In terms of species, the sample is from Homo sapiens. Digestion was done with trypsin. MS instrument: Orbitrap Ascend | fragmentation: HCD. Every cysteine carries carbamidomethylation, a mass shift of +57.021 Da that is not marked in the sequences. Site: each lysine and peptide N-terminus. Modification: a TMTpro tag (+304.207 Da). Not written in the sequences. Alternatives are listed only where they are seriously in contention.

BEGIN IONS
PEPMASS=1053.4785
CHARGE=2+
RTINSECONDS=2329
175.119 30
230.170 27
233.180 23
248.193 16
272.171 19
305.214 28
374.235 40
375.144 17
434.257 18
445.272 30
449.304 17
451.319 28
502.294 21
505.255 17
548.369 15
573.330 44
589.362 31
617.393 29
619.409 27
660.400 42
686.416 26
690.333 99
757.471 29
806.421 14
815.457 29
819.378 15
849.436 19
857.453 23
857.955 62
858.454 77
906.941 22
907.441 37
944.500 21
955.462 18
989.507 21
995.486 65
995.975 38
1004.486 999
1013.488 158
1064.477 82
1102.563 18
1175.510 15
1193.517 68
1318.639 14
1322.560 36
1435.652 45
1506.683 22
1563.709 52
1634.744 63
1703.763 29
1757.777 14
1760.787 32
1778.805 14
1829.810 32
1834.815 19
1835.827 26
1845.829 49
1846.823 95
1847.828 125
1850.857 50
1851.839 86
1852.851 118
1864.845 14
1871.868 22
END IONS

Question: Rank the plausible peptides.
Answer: S[Phospho]AGALEEGTSEGQLCGR
Estimated confidence: 0.99

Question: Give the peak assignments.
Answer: 175.119 -> y1, 305.214 -> intact tag, 375.144 -> y3-NH3, 445.272 -> b2-H3PO4, 502.294 -> b3-H3PO4, 505.255 -> y4, 573.330 -> b4-H3PO4, 686.416 -> b5-H3PO4, 690.333 -> y6, 815.457 -> b6-H3PO4, 819.378 -> y7, 944.500 -> b7-H3PO4, 1004.486 -> p-H3PO4^2+, 1064.477 -> y10, 1102.563 -> b9-H3PO4, 1175.510 -> y11-H2O, 1193.517 -> y11, 1318.639 -> b11-H3PO4, 1322.560 -> y12, 1435.652 -> y13, 1506.683 -> y14, 1563.709 -> y15, 1634.744 -> y16